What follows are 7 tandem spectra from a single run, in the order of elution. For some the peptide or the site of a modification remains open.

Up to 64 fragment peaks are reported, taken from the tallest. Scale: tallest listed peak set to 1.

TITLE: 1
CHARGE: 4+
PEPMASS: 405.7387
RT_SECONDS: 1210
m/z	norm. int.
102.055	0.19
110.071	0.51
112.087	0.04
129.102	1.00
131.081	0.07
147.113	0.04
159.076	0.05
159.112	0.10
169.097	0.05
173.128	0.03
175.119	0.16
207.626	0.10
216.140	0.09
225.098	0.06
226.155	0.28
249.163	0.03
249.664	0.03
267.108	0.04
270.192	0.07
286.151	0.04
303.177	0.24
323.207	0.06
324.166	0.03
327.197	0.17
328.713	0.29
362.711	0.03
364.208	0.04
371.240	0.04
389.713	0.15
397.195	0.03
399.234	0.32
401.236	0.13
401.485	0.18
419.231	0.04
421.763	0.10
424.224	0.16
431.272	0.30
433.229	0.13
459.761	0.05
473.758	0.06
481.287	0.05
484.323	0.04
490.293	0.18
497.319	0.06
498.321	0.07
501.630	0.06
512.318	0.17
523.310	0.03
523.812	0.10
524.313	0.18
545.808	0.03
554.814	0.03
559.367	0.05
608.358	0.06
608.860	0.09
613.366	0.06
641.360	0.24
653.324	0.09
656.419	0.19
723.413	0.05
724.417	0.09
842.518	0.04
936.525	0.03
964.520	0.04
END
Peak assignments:
110.07 H immonium
399.23 b3
431.27 y3
328.71 y5^2+
226.16 int. PK
303.18 y2
641.36 b5
102.06 E immonium
656.42 y5
401.49 precursor-NH3^4+
490.29 y8^2+
512.32 b4
327.20 y8^3+
424.22 b7-H2O^2+
175.12 y1
389.71 b6^2+
433.23 b7^2+
401.24 precursor-H2O^4+
207.63 y3-NH3^2+
421.76 y7^2+
216.14 y3^2+
270.19 b2
225.10 int. HS
473.76 b8-H2O^2+
613.37 a5
481.29 y8-H2O^2+
559.37 y4
723.41 b12^2+
484.32 a4
842.52 y7
371.24 a3
267.11 int. EH
286.15 y2-NH3
964.52 b8
112.09 R-NH3 immonium
554.81 y9^2+
545.81 y9-H2O^2+
936.53 a8
324.17 int. HSV
Likeliest peptide: RLEIEHSVPKKQR
Estimated confidence: 0.99
Theoretical neutral mass: 1618.9267 Da
Protein match: Insulin-like growth factor 2 mRNA-binding protein 1 (IGF2BP1, Q9NZI8)

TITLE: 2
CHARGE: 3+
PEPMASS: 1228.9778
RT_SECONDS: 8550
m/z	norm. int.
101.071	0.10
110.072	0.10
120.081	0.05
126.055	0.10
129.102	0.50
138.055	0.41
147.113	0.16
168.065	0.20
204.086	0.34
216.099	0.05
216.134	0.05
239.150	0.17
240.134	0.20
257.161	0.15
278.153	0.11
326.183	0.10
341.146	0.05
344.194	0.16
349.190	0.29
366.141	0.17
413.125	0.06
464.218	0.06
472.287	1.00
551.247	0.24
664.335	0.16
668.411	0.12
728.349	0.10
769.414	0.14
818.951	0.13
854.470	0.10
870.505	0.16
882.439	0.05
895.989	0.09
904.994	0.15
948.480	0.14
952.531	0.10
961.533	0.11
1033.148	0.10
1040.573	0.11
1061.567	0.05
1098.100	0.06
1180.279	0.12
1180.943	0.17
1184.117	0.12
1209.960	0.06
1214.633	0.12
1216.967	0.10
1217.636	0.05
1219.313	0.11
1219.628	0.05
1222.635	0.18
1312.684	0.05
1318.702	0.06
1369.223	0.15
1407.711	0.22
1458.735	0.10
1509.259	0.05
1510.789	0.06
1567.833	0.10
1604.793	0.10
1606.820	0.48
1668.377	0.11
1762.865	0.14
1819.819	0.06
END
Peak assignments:
472.29 b4
129.10 y1-H2O
1606.82 y31^2+
349.19 y3
551.25 y5
1407.71 y27^2+
240.13 b2-NH3
1222.64 precursor-H2O^3+
239.15 b2-H2O
870.51 b8
344.19 b3
664.34 y6
147.11 y1
257.16 b2
904.99 b17^2+
1762.87 y17
769.41 b14^2+
948.48 y9
818.95 b15^2+
668.41 b6
961.53 b18^2+
278.15 y2
1668.38 b32^2+
1040.57 b20^2+
326.18 b3-H2O
952.53 b18-H2O^2+
854.47 b16^2+
1604.79 y15
101.07 Q immonium
895.99 b17-H2O^2+
464.22 y4
1318.70 y12
1510.79 b29^2+
216.13 int. SK
1061.57 y10
120.08 b2-H2O^2+
216.10 int. QS
Likeliest peptide: KQSKPVTTPEEIAQVATISANGDKEIGNIISDAMK via the M+1 peak
Estimated confidence: 0.90
Theoretical neutral mass: 3682.9088 Da
Protein match: 60 kDa heat shock protein, mitochondrial (HSPD1, P10809)

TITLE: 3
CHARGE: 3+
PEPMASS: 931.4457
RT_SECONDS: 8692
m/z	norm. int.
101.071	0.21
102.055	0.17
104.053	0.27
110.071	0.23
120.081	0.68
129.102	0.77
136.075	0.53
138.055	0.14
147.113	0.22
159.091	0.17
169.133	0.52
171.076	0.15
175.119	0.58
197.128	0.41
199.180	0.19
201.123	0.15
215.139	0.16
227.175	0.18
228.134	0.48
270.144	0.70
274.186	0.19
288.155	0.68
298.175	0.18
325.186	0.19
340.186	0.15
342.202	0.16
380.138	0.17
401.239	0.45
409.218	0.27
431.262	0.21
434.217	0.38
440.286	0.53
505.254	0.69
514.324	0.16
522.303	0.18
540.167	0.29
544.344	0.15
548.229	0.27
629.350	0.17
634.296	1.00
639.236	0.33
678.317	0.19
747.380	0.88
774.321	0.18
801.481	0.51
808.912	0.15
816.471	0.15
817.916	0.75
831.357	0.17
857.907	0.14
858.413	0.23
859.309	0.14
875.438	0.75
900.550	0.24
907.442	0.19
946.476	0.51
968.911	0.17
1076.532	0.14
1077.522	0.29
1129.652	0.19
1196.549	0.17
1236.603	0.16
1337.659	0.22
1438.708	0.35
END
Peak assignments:
634.30 y5
747.38 y6
875.44 y7
270.14 b3-H2O
505.25 y4
288.16 b3
175.12 y1
946.48 y8
401.24 b4
434.22 y3
1077.52 y9
104.05 M immonium
858.41 y7-NH3
101.07 Q immonium
199.18 int. IL-CO
274.19 y2
227.18 int. IL
102.06 E immonium
159.09 W immonium
629.35 b6
342.20 int. LLD
514.32 b5
201.12 int. SI
857.91 b15^2+
Likeliest peptide: SSILLDVKPWDDETDMAQLEAC(+57.02)VR via the M+1 peak
Estimated confidence: 0.90
Theoretical neutral mass: 2790.3204 Da
Protein match: Elongation factor 1-delta (EEF1D, P29692)

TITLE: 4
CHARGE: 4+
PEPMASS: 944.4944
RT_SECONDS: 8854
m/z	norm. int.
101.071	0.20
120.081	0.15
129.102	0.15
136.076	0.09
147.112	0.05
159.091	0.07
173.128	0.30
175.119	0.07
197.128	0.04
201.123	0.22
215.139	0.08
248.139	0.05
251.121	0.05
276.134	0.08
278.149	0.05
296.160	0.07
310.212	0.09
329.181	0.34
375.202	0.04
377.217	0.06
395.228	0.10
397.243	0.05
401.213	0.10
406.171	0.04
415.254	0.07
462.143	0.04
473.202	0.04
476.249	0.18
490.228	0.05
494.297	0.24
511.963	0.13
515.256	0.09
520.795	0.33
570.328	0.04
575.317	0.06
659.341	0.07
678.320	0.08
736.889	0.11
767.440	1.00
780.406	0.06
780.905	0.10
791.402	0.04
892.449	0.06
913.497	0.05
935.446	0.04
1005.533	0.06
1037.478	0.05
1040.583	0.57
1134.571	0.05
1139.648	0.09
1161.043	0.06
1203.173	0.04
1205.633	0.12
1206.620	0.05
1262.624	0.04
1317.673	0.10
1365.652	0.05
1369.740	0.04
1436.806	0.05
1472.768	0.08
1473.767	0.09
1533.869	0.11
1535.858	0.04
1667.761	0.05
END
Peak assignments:
767.44 y15^2+
1040.58 y10
329.18 b3
520.80 y10^2+
173.13 a2
494.30 int. PPTVV
201.12 b2
101.07 Q immonium
476.25 b4
120.08 F immonium
511.96 y15^3+
1533.87 y15
395.23 int. PPTV
136.08 Y immonium
1139.65 y11
276.13 int. QF
296.16 int. PPT
159.09 W immonium
175.12 y1
575.32 b5
490.23 int. QFVD
248.14 int. QF-CO
397.24 int. PTVV
278.15 int. PPT-H2O
1436.81 y14
913.50 y26^3+
570.33 y11^2+
375.20 int. QFV
197.13 int. VP
1369.74 y26^2+
462.14 int. DWC(+57.02)
406.17 int. NYQ
Likeliest peptide: SIQFVDWC(+57.02)PTGFKVGINYQPPTVVPGGDLAKVQR via the M+1 peak
Estimated confidence: 0.90
Theoretical neutral mass: 3772.9399 Da

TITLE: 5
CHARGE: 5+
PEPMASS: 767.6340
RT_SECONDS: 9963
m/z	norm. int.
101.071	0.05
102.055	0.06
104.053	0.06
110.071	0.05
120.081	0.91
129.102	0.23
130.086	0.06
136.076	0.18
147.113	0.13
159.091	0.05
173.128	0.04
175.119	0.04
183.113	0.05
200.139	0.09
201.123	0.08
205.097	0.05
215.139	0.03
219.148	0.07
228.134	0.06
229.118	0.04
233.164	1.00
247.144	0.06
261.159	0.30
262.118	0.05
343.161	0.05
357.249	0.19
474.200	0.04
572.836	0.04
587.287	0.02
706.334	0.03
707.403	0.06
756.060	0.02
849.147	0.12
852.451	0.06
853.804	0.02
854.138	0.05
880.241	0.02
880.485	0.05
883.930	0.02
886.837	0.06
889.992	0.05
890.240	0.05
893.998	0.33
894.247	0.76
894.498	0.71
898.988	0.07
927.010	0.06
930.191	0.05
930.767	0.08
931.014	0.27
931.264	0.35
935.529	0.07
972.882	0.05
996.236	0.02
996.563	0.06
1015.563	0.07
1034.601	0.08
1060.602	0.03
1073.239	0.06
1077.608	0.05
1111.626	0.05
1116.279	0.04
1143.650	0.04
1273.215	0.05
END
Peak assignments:
233.16 a2
120.08 F immonium
261.16 b2
129.10 y1-H2O
357.25 y3
147.11 y1
849.15 y23^3+
200.14 int. NL-CO
201.12 int. LS
1015.56 y9
935.53 y17^2+
104.05 M immonium
228.13 int. NL
102.06 E immonium
996.56 y27^3+ 13C
886.84 y24^3+
130.09 y1-NH3
927.01 y17-NH3^2+
707.40 y19^3+
110.07 H immonium
183.11 int. LS-H2O
262.12 int. FGG
205.10 int. FG
1273.22 y23^2+
343.16 int. GGLD
1077.61 y29^3+
173.13 int. LS-CO
229.12 int. LD
1143.65 y10
215.14 int. LT
1060.60 y19^2+
996.24 y27^3+
Likeliest peptide: IFGGLDMLAEKLPNLTHLNLSGNKLKDISTLEPLK via the M+1 peak
Estimated confidence: 0.90
Theoretical neutral mass: 3832.1172 Da
Protein match: Acidic leucine-rich nuclear phosphoprotein 32 family member B (ANP32B, Q92688)

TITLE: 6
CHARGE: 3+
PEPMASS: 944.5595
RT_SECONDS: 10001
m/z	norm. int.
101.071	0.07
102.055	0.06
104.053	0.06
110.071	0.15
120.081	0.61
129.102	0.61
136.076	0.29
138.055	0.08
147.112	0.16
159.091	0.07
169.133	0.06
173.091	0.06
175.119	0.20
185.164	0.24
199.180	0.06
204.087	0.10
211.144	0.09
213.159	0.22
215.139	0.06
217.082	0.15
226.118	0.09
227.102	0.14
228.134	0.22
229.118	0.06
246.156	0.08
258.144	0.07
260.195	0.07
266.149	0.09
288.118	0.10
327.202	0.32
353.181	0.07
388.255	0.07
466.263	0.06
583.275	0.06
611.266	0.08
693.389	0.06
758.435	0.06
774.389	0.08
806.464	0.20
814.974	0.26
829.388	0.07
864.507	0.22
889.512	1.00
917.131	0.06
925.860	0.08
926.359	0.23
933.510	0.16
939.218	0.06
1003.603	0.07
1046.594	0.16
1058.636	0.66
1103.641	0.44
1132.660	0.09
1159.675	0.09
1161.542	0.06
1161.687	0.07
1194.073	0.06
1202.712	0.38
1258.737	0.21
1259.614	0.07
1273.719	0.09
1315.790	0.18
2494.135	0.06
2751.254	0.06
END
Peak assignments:
889.51 y8
120.08 F immonium
129.10 y1-H2O
1103.64 y10
1202.71 y11
327.20 b3
814.97 b14^2+
185.16 a2
864.51 b15^2+
228.13 int. NL
213.16 b2
806.46 b14-NH3^2+
1315.79 y12
1046.59 b9
933.51 b8
147.11 y1
110.07 H immonium
1273.72 b11
1159.68 b10
211.14 int. LP
388.26 y3
101.07 Q immonium
260.20 y2
229.12 int. LD
758.44 b13^2+
693.39 y6
215.14 int. TL
Likeliest peptide: LVNLQHLDLLNNKLVTLPVSFAQLK via the M+1 peak
Estimated confidence: 0.90
Theoretical neutral mass: 2829.6480 Da
Protein match: Leucine-rich repeat-containing protein 59 (LRRC59, Q96AG4)

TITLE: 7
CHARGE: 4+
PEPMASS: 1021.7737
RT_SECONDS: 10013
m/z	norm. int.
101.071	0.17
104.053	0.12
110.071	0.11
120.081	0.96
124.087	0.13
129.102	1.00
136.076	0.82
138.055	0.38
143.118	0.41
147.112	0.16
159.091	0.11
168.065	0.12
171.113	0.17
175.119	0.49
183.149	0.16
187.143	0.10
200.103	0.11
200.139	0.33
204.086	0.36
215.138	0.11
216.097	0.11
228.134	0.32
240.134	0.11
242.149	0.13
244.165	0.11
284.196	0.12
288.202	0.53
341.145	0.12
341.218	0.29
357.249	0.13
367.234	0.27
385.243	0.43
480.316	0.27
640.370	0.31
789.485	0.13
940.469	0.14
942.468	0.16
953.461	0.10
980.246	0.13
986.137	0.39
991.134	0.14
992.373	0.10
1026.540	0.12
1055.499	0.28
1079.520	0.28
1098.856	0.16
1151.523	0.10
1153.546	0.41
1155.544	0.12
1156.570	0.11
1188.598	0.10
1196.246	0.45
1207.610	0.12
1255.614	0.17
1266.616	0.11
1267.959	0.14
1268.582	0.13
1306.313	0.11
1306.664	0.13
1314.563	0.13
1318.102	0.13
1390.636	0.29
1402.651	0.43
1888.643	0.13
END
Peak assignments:
120.08 F immonium
136.08 Y immonium
288.20 y2
175.12 y1
1402.65 y10
385.24 b4
143.12 a2
1079.52 y8
367.23 b4-H2O
480.32 b5-H2O
171.11 b2
942.47 y7
1098.86 y26^3+
789.49 b7
357.25 a4
284.20 b3
104.05 M immonium
215.14 int. LT
110.07 H immonium
159.09 W immonium
216.10 int. TN
1151.52 y17-H2O^2+
187.14 int. LT-CO
Likeliest peptide: GILTLKYPIEHGIITNWDDMEKIWHHTFYNELR via the M+1 peak
Estimated confidence: 0.80
Lower-ranked matches: GILTLKYPIEHGIITN(+0.98)WDDMEKIWHHTFYNELR [0.10]

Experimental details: Species: Homo sapiens. Proteolysis: trypsin. The technique used to fragment the peptides was HCD.